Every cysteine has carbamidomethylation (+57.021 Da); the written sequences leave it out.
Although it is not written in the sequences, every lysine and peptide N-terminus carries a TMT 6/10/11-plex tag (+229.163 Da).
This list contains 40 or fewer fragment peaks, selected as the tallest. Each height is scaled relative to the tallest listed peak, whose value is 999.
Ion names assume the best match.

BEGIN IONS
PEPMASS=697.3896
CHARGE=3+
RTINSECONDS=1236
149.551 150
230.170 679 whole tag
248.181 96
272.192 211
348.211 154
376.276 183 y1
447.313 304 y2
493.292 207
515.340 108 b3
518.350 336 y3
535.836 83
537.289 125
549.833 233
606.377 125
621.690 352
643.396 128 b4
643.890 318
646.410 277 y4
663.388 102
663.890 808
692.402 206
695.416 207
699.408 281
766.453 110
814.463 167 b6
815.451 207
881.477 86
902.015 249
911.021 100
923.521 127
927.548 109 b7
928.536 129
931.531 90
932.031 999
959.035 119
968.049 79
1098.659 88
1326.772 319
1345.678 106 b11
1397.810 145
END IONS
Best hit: TIAQGNLSN[Deamidated]TDVQAAK
Chance of being right: 70%
Runners-up: TIAQGN[Deamidated]LSNTDVQAAK (20%)
The fragments leave the site open.
Protein: Cytochrome b-c1 complex subunit 2, mitochondrial (UQCRC2, P22695)
Location: 360-375
Observed mass: 2089.147 Da

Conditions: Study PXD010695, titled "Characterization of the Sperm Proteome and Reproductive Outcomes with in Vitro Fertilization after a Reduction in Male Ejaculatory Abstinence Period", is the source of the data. Sample source (organism): Homo sapiens. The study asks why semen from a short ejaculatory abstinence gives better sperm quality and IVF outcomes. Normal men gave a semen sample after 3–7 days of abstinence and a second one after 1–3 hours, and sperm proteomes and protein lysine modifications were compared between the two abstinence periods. Conditions of this sample: material: sperm from semen; clinical group: normal. The digest was prepared with trypsin. Fragmentation was carried out by HCD, with Orbitrap Fusion as the instrument.